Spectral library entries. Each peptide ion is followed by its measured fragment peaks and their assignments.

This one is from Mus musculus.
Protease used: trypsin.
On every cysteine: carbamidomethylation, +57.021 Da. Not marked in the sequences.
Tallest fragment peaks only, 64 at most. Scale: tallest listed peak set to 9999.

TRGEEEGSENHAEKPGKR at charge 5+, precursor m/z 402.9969
[102.0553,3720] (Imm-E)
[110.0715,3845] (Imm-H)
[129.0181,1055]
[129.0655,1137]
[129.1022,9999]
[130.0492,823]
[130.0861,2553]
[136.0755,1078]
[147.1128,2727]
[157.0126,1991]
[169.0595,1500]
[175.1182,2208] (y1)
[185.0805,2456]
[186.0870,749]
[210.0247,3252]
[217.0338,796]
[229.1486,2634] (y4^2)
[240.1341,866]
[241.0798,819]
[251.1503,732]
[258.1490,786]
[259.1542,1097]
[268.1766,786]
[296.6391,716]
[314.6600,2046]
[316.1787,1307]
[325.8136,806]
[345.5303,1113]
[360.2360,965] (y3)
[365.2011,859]
[371.2066,743]
[380.1747,1123]
[383.2075,1511]
[385.8469,1103]
[389.1961,784]
[391.5271,2071]
[393.2374,709] (y7^2)
[396.8651,740]
[397.2069,2995]
[397.5404,4401]
[411.7074,1066]
[412.2081,1481]
[416.2240,1045] (a4)
[418.2159,2189] (y11^3)
[420.9915,876]
[435.1633,752]
[437.2257,1460] (y12^3)
[443.2275,790]
[444.2197,2481] (b4)
[457.2894,4152] (y4)
[474.5666,1280]
[494.7317,1880]
[495.2411,865]
[503.2473,1031]
[504.2745,1553]
[517.7953,862]
[518.2956,872]
[518.7834,1797] (y9^2)
[531.7608,1492]
[540.2721,1155]
[545.2684,923] (a5)
[549.7539,763]
[573.2597,2617] (b5)
[574.7971,889] (y10-NH3^2)
Assignment confidence: confident